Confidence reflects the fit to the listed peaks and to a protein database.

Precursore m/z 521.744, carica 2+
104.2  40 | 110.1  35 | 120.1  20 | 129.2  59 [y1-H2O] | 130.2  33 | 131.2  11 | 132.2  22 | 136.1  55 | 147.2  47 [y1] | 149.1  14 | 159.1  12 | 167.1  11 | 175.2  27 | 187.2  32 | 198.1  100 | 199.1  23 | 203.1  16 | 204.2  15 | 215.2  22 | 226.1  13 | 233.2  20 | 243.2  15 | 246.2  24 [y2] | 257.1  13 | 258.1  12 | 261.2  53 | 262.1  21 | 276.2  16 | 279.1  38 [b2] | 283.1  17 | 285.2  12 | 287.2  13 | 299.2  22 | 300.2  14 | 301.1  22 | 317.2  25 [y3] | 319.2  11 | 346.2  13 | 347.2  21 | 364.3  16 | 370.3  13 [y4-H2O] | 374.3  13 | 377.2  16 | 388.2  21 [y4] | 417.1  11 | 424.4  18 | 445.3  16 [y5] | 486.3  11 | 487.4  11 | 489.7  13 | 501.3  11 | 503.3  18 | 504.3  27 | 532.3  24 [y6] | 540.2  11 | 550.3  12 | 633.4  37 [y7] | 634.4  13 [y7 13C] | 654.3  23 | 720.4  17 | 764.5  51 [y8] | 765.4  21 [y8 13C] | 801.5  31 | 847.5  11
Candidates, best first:
  MM[Oxidation]MTSGAAVK (0.90)
  M[Oxidation]MMTSGAAVK (0.05)
Mods: oxidation on M2
Calculated monoisotopic mass: 1041.4657 Da
Share of listed intensity explained: 27%
Protein: ADP/ATP translocase (Tb10.61.1810, Q388C4)
Location: 243-252
Taxon: Trypanosoma brucei
Neutral mass: 1041.473 Da
Residues the ladder does not order: M1-M2

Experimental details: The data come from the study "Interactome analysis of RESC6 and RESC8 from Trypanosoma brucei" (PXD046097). Species: Trypanosoma brucei. Recorded for this sample: strain: procyclic form 29-13; material: mitochondrial extract; extract: streptavidin pulldown of biotinylated proteins; genotype: RESC8-TurboID, RESC14 RNAi. The peptides come from proteins digested with trypsin. Instrument and fragmentation method: Orbitrap Fusion Lumos, HCD. Fragment tolerance: 0.5 m/z.